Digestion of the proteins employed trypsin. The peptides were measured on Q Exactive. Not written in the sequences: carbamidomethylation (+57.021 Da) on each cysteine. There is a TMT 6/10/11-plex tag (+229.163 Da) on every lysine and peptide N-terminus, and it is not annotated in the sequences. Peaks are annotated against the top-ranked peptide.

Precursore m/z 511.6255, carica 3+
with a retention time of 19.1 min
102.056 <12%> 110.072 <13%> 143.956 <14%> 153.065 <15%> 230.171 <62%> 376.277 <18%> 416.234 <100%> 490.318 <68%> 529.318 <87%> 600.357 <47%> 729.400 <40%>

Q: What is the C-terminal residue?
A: Lysine, symbol K.

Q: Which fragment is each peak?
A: 376.277: y1 +K, 490.318: y2 +N, 416.234: b2 +AD, 529.318: b3 +I, 600.357: b4 +A, 729.400: b5 +E, 102.056: immonium E, 230.171: tag ion

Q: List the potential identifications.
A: ADIAESQVNK [0.99]

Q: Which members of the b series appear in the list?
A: b2, b3, b4 and b5.

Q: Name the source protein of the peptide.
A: Myosin-7 (LOC100329748, A0AC58ISS6), residues 1914 to 1923 (shared; other genes: 18).

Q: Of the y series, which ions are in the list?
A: y1 and y2.

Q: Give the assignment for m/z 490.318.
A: Peak m/z 490.318 -> y2: the last 2 residues (NK), charge 1+.